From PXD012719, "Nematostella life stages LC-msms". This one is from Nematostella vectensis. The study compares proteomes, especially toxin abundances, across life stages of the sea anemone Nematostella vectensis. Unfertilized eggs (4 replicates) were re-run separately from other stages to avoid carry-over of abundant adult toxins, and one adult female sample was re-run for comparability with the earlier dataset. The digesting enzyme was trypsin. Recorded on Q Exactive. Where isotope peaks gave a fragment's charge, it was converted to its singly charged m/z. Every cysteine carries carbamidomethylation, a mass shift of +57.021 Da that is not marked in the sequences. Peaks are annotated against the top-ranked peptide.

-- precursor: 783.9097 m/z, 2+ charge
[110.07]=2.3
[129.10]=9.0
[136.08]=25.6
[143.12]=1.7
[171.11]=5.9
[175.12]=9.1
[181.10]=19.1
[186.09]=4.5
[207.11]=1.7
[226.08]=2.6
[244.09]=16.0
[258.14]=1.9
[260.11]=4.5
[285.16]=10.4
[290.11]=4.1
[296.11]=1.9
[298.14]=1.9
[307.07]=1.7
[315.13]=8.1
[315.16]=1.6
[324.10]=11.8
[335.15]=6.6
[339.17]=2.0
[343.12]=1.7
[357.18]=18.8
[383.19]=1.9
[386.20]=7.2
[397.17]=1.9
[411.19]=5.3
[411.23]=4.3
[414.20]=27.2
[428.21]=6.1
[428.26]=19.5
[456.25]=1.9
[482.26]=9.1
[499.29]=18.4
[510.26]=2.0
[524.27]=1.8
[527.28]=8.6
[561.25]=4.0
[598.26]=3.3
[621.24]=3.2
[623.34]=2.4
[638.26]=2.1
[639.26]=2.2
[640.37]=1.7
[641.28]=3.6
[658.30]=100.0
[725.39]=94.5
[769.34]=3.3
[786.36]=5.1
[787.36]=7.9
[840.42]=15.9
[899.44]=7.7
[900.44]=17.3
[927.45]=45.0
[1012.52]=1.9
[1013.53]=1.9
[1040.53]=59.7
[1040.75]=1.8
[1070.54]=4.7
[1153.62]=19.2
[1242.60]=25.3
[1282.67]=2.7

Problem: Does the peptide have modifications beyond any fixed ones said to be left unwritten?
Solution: None.

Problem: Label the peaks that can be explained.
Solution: y1 175.12, y4 428.26, y5 499.29, y7 725.39, y8 840.42, y9 927.45, y10 1040.53, y11 1153.62, y12 1282.67, b2 171.11, b3 285.16, b4 414.20, b5 527.28, b6 640.37, y4-NH3 411.23, b4-NH3 397.17, b5-NH3 510.26, b6-NH3 623.34, a2 143.12, a4 386.20, internal AN 186.09, internal NE-H2O 226.08, internal NE 244.09, internal PEA 298.14, internal ANE 315.13, internal NEI-H2O 339.17, internal NEI 357.18, internal ANEI 428.21

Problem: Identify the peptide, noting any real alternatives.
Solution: VANEILSDPEAPGVR, probability 0.99

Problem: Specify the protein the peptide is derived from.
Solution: Condensin complex subunit 3 (NEMVEDRAFT_v1g81219, A7RH24), residues 846 to 860.

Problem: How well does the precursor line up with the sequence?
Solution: Using the theoretical m/z of 783.9097, one obtains an error of -0.1 ppm.